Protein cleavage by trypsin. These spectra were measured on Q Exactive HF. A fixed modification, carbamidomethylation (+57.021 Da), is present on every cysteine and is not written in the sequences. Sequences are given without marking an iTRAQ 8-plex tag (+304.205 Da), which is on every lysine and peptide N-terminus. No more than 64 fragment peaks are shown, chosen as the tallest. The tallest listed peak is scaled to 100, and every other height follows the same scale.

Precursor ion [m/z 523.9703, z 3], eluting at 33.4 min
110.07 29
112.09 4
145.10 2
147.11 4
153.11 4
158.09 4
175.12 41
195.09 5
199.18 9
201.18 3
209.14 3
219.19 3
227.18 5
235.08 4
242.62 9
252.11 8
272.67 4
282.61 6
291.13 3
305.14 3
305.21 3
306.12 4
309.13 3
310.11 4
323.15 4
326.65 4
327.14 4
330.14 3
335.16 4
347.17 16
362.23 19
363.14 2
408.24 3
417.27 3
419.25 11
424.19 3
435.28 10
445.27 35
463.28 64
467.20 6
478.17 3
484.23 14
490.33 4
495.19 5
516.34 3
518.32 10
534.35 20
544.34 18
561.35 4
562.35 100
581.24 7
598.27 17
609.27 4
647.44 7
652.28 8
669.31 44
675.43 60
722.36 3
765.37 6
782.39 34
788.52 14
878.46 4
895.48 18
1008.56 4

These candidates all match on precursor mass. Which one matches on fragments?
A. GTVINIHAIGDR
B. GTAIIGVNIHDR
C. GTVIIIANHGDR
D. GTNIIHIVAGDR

Option: C; peptide: GTVIIIANHGDR. Ion matches (b and y): 8 for A, 3 for B, 15 for C and 4 for D.

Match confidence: high, 99%
Labelled peaks: 175.12 = y1 | 347.17 = y3 | 484.23 = y4 | 242.62 = y4(2+) | 598.27 = y5 | 669.31 = y6 | 335.16 = y6(2+) | 782.39 = y7 | 895.48 = y8 | 1008.56 = y9 | 362.23 = b1 | 463.28 = b2 | 562.35 = b3 | 675.43 = b4 | 788.52 = b5 | 158.09 = y1-NH3 | 330.14 = y3-NH3 | 467.20 = y4-NH3 | 581.24 = y5-NH3 | 291.13 = y5-NH3(2+) | 652.28 = y6-NH3 | 326.65 = y6-NH3(2+) | 765.37 = y7-NH3 | 878.46 = y8-NH3 | 445.27 = b2-H2O | 544.34 = b3-H2O | 435.28 = a2 | 534.35 = a3 | 647.44 = a4 | 195.09 = internal HG | 199.18 = internal II-CO | 227.18 = internal II | 252.11 = internal NH | 309.13 = internal NHG | 310.11 = internal HGD | 323.15 = internal ANH | 110.07 = imm H | 112.09 = imm R-NH3